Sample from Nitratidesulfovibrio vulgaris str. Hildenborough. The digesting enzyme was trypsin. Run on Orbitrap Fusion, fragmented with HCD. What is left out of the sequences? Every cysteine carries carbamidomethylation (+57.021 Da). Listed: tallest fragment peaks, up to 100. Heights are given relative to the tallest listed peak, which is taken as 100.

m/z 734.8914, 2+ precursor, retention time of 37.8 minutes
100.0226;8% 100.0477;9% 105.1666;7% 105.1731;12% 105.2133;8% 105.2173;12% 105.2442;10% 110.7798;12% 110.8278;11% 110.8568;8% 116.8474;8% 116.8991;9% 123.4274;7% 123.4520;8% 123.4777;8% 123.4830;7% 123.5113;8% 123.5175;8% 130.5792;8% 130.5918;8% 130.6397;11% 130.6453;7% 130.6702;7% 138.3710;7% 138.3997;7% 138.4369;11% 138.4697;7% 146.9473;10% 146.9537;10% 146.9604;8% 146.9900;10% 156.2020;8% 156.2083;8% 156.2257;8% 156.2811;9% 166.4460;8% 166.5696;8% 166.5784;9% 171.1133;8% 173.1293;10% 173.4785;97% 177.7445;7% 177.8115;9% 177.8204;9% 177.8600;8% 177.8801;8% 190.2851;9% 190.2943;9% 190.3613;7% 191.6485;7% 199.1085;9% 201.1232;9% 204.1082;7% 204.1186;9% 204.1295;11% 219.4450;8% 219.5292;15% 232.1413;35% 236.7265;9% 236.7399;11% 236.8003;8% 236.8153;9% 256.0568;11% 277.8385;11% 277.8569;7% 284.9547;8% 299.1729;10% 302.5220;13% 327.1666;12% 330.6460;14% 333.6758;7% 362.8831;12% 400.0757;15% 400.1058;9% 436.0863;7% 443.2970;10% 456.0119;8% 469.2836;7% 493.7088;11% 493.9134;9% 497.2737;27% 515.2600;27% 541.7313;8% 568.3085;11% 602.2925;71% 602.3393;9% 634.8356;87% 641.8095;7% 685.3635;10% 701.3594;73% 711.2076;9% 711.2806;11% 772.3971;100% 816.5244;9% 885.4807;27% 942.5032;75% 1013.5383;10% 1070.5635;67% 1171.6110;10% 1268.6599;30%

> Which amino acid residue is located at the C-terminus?
Arginine, R.

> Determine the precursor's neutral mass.
The expression (m/z − 1.00728) × 2 evaluates to 1467.768 Da.

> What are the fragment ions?
772.3971 -> y_8, 634.8356 -> y_14(2+), 942.5032 -> y_10, 701.3594 -> y_7, 602.2925 -> y_6, 1070.5635 -> y_12, 232.1413 -> y_2, 1268.6599 -> y_14, 515.2600 -> y_5, 497.2737 -> int. PTGAGL, 885.4807 -> y_9, 327.1666 -> int. PTGA, 299.1729 -> int. GAGL, 173.1293 -> a_2, 1013.5383 -> y_11, 1171.6110 -> y_13, 685.3635 -> y_15(2+), 201.1232 -> b_2, 199.1085 -> int. TP, 171.1133 -> int. GL

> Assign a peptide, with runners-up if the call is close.
VTPTGAGLAVSPADGR - almost certain, 99%

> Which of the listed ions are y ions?
y2, y5, y6, y7, y8, y9, y10, y11, y12, y13, y14 and y15.